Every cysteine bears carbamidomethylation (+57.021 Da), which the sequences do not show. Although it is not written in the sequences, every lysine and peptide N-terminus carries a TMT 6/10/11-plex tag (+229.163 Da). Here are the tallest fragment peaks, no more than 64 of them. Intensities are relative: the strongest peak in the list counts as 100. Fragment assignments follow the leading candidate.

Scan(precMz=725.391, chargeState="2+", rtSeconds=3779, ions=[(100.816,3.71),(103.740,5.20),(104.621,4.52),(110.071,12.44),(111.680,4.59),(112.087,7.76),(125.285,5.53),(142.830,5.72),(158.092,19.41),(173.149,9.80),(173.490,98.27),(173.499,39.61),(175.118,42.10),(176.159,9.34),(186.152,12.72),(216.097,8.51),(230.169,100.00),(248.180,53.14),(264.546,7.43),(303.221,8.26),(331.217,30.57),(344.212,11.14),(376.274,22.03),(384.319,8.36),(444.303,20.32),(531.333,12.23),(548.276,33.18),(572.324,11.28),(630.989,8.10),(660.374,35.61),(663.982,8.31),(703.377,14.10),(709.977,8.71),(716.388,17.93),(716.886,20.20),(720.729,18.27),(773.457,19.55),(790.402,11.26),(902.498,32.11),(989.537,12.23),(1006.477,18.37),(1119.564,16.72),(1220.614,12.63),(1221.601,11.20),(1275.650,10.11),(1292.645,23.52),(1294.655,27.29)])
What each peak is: [(112.087, "R-NH3 immonium"), (158.092, "y1-NH3"), (175.118, "y1"), (230.169, "cleaved tag"), (303.221, "a1"), (331.217, "b1"), (444.303, "b2"), (531.333, "b3"), (548.276, "y5"), (660.374, "b4"), (716.388, "precursor-H2O++"), (716.886, "precursor-H2O++ 13C"), (773.457, "b5"), (790.402, "y7"), (902.498, "b6"), (989.537, "b7"), (1006.477, "y9"), (1119.564, "y10"), (1275.650, "b10")]
Shortlist: {"TLSELESQTGR": 0.99}
Modified residues: only the fixed ones; Calculated mass: 1448.7674 Da; Intensity explained: 50%; Cleavages seen: 8 of 10; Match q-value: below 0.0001; Stretches of unproven order: Q8-G10

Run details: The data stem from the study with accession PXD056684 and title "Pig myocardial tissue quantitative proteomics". The material is from Sus scrofa domesticus. Experimental condition: strain: Large White; material: myocardial tissue. The proteins had been digested by trypsin. Spectra were acquired by HCD fragmentation; the instrument was Orbitrap Fusion.